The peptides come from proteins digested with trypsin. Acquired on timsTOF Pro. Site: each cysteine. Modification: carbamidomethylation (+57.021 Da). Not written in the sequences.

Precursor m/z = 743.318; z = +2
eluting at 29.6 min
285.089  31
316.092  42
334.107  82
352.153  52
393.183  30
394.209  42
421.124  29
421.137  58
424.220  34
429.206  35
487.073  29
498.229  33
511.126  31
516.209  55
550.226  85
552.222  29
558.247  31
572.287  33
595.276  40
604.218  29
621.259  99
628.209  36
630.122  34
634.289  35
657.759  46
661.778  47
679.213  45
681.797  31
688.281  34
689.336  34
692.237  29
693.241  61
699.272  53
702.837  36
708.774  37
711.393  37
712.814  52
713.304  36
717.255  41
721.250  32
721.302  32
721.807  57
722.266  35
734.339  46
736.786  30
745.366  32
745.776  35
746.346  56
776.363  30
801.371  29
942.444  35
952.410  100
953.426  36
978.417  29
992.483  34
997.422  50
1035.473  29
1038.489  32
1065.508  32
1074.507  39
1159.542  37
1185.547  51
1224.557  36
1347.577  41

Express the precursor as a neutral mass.
Neutral mass = 2 × (m/z − 1.00728) = 1484.621 Da.

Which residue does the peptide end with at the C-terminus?
K (lysine).

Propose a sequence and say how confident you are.
1) M[Oxidation]DASLSMLANCEK	confident, 99%

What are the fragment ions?
b3-18 (316.092) | b3 (334.107) | b4 (421.137) | b5-18 (516.209) | y4 (550.226) | b6 (621.259) | y6 (734.339) | b8-64 (801.371) | y8 (952.410) | y9 (1065.508)

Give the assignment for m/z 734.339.
m/z 734.339 is assigned as y6, that is, the last 6 residues (LANCEK), charge 1+.

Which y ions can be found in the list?
y4, y6, y8 and y9.

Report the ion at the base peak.
The ion y8 accounts for m/z 952.410: the last 8 residues (SMLANCEK), charge 1+.

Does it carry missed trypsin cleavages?
No missed cleavages.